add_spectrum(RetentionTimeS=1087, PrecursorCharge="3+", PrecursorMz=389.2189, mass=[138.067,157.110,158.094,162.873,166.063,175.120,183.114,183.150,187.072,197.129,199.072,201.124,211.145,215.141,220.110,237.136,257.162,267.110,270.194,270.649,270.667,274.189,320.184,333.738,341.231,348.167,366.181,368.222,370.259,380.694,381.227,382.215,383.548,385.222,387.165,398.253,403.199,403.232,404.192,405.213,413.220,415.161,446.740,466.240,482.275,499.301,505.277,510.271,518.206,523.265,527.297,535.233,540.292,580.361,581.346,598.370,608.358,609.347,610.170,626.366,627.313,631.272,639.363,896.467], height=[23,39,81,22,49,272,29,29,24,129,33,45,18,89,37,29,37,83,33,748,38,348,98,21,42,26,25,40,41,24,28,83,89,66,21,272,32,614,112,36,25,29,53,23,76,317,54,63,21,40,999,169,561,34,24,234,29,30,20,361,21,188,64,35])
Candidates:
  RLAGEVHEVR [almost certain, 99%]
Explained intensity: 80% | Cleavages seen: 9 of 9 | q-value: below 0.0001 | Protein: Rab GTPase-binding effector protein 1 isoform X1 (LOC113502180, A0A7E5WFD3) | Protein positions: 456-465 | Taxon: Trichoplusia ni | Stretches of unproven order: none
Fragment annotation: 157.110 -> y1-H2O | 158.094 -> y1-NH3 | 175.120 -> y1 | 187.072 -> internal-GE | 237.136 -> internal-VH | 257.162 -> y2-NH3 | 267.110 -> internal-HE | 270.194 -> b2 | 270.649 -> y4++ | 274.189 -> y2 | 320.184 -> y5++ | 341.231 -> b3 | 348.167 -> internal-EVH-H2O | 366.181 -> internal-EVH | 370.259 -> a4 | 381.227 -> b4-NH3 | 382.215 -> b7++ | 383.548 -> parent-NH3+++ | 385.222 -> y3-H2O | 398.253 -> b4 | 403.232 -> y3 | 413.220 -> y7++ | 446.740 -> b8++ | 499.301 -> a5 | 505.277 -> y9++ | 510.271 -> b5-NH3 | 523.265 -> y4-NH3 | 527.297 -> b5 | 540.292 -> y4 | 598.370 -> a6 | 608.358 -> b6-H2O | 626.366 -> b6 | 639.363 -> y5 | 896.467 -> y8

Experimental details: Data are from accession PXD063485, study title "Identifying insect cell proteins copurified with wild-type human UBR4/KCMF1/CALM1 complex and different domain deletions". Taxonomy: Trichoplusia ni. Sample details: strain: High Five cells; material: purified recombinant human UBR4/KCMF1/CALM1 complex with copurified insect proteins; extract: HisTrap affinity and size-exclusion purification. The protein sample was treated with trypsin for digestion. Recorded with HCD fragmentation (instrument: Orbitrap Exploris 480).